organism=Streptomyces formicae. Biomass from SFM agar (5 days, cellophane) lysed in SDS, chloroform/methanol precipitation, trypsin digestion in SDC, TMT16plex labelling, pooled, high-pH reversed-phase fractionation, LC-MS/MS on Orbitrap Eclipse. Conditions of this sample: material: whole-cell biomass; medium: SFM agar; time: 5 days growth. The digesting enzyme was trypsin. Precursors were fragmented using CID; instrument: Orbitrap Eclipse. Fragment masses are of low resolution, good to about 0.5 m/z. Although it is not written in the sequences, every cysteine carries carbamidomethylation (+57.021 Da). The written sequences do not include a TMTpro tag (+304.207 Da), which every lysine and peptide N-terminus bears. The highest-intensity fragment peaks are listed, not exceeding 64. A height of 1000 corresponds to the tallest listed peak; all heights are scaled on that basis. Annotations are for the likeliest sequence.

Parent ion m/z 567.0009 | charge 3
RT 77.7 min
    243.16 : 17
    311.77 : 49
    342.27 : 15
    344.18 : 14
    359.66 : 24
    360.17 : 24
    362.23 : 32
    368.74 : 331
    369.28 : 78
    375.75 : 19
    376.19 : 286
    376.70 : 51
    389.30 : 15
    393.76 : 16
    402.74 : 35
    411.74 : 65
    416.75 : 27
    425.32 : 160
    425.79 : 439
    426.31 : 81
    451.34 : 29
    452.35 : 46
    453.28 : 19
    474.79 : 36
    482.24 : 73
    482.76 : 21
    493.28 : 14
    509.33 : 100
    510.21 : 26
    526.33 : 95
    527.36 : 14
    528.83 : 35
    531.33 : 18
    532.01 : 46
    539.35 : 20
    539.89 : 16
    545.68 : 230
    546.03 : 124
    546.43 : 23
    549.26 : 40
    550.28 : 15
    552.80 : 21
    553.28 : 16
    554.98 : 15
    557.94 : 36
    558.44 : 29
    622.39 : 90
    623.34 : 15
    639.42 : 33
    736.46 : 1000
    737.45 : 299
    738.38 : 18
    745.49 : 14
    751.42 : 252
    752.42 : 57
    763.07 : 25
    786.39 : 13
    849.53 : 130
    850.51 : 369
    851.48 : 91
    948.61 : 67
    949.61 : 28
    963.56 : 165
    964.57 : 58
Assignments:
mz,ion
425.32,y3 +HIR
526.33,y4 +T
639.42,y5 +L
736.46,y6 +P
368.74,y6^2+
849.53,y7 +L
948.61,y8 +V
474.79,y8^2+
362.23,b1 +G
509.33,b2 +M(ox)
622.39,b3 +L
751.42,b4 +E
376.19,b4^2+
850.51,b5 +V
963.56,b6 +L
482.24,b6^2+
763.07,b11^2+
510.21,b2 13C
527.36,y4 13C
623.34,b3 13C
737.45,y6 13C
752.42,b4 13C
851.48,b5 13C
949.61,y8 13C
964.57,b6 13C
Putative peptide: GM(ox)LEVLPLTHIR
Match confidence: firm, 99%
Modifications: oxidation on M2; Elemental formula: C70[13C]7H132N18[15N]2O20S; Calculated mass: 1697.9823 Da; Error: -0.8 ppm; Intensity explained: 68%; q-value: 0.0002; Precursor neutral mass: 1697.981 Da